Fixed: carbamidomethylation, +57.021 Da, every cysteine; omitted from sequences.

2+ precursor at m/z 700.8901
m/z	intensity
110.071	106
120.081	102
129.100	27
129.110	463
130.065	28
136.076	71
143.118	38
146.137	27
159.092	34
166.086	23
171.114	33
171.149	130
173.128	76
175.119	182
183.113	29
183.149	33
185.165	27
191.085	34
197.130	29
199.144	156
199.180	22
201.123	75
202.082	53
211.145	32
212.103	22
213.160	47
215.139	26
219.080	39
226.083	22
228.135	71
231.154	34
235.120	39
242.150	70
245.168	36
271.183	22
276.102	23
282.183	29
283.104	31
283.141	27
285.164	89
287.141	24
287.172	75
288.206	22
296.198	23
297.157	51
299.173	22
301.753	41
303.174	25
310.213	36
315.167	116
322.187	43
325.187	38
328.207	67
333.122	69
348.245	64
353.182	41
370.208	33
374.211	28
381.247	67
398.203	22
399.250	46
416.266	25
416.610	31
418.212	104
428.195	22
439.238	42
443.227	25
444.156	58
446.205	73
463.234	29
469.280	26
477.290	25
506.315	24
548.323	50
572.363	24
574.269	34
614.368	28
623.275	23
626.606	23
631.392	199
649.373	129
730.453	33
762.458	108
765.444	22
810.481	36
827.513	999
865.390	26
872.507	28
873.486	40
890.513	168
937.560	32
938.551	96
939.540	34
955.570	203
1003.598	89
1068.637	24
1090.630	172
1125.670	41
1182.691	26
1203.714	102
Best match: MSGGLQPVPIVFR (99%)
Mods: none
Elemental formula: C64H105N17O16S
Calculated mass: 1399.7646 Da
Protein's organism: Homo sapiens
Neutral mass: 1399.766 Da
Cleavage: one end was not made by the enzyme
Residues the ladder does not order: M1-S2, P9-V11
Interpreted peaks: 175.119 y1+, 322.187 y2+, 631.392 y5+, 730.453 y6+, 827.513 y7+, 955.570 y8+, 1068.637 y9+, 1125.670 y10+, 1182.691 y11+, 219.080 b2+, 276.102 b3+, 333.122 b4+, 446.205 b5+, 574.269 b6+, 614.368 y5-NH3+, 810.481 y7-NH3+, 938.551 y8-NH3+, 428.195 b5-H2O+, 191.085 a2+, 418.212 a5+, 202.082 internal-SGG, 228.135 internal-GGL, 299.173 internal-GLQ, 310.213 internal-VPI, 315.167 internal-SGGL, 325.187 internal-QPV, 120.081 Imm-F

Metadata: Derived from Homo sapiens. Recorded for this sample: material: brain tissue, entorhinal cortex; clinical group: Alzheimer's disease (Braak stage III-IV); extract: NAS-d3 chemical acetylation, unenriched peptides (global proteome and acetylome). Cleavage enzyme: trypsin. Fragmentation: HCD; instrument: Q Exactive HF.